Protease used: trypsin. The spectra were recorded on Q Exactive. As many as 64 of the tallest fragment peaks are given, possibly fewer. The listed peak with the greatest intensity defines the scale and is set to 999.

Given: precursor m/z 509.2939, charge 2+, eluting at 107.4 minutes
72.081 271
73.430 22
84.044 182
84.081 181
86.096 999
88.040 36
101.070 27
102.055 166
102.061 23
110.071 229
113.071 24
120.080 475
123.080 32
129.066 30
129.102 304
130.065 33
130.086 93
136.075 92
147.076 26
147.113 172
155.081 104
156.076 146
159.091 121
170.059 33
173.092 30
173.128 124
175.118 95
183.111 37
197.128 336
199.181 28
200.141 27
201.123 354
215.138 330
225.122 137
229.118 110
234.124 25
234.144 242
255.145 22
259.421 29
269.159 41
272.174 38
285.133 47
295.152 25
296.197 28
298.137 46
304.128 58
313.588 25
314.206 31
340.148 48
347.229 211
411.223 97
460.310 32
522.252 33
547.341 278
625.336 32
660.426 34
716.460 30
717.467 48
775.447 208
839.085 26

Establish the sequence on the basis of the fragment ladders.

Since the precursor at m/z 509.2939 has charge 2+, its neutral mass is 1016.573 Da.

y series from the C-terminal end, starting value H2O + H+ (19.018):
y1 147.113: +128.095 = K
y2 234.144: +87.031 = S
y3 347.229: +113.085 = L/I
y4 460.310: +113.081 = L/I
y5 547.341: +87.031 = S
y6 660.426: +113.085 = L/I
y7 775.447: +115.021 = D
Interval from the last y ion to the full peptide (MH+): 242.13 = maybe E + L/I, or K + N; order not shown

So far the sequence reads [242.13 Da]DLSLLSK, with masses in place of the unread parts. L is written for L/I.

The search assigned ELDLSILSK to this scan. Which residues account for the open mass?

- EL: calculated 242.127, observed 242.13
Its calculated mass is 1016.575 Da, and the precursor gives 1016.573.

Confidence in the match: 99%
Identified fragments:
- 84.044: immonium E-H2O
- 84.081: immonium K-NH3
- 86.096: immonium L/I
- 88.040: immonium D
- 102.055: a1
- 129.102: y1-H2O
- 130.086: y1-NH3
- 147.113: y1
- 173.128: internal LS-CO
- 183.111: internal LS-H2O
- 201.123: internal LS
- 215.138: a2
- 225.122: b2-H2O
- 229.118: internal LD
- 234.144: y2
- 296.197: internal LSI-H2O
- 314.206: internal LSI
- 340.148: b3-H2O
- 347.229: y3
- 460.310: y4
- 547.341: y5
- 660.426: y6
- 775.447: y7